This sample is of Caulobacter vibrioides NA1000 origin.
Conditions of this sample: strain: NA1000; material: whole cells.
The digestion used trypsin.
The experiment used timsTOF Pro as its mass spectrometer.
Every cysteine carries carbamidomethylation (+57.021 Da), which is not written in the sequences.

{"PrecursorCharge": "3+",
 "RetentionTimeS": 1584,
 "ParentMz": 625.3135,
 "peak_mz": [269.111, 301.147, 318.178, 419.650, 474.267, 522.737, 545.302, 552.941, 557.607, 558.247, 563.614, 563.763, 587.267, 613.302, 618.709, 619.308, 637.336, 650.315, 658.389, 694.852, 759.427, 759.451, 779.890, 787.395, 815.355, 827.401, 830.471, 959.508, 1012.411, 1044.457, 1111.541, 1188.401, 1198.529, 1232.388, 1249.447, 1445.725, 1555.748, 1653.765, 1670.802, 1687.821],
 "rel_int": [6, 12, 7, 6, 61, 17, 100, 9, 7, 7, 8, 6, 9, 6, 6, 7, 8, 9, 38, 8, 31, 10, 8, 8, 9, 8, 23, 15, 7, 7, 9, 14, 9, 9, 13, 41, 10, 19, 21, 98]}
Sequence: SVNQGDADKEATIAGLER, 0.99
Mods: none; Molecular formula: C76H128N24O31; Theoretical neutral mass: 1872.9177 Da; Explained intensity: 73%; Cleavages seen: 11 of 17; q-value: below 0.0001; Protein: Transporter, major facilitator superfamily (CCNA_00788, A0A0H3C6A6); Taxon: Caulobacter vibrioides; Measured neutral mass: 1872.919 Da; Residues the ladder does not order: S1-V2, A7-K9, G15-R18
Assigned peaks:
- y4, 474.267
- y5, 545.302
- y6, 658.389
- y7, 759.427
- y8, 830.471
- y9, 959.508
- y12^2, 637.336
- y13^2, 694.852
- y14, 1445.725
- y15^2, 787.395
- y16, 1687.821
- b3, 301.147
- b10, 1044.457
- b10^2, 522.737
- b11^2, 558.247
- y15-H2O, 1555.748
- y16-NH3, 1670.802
- b12-H2O, 1198.529
- precursor-H2O^3, 619.308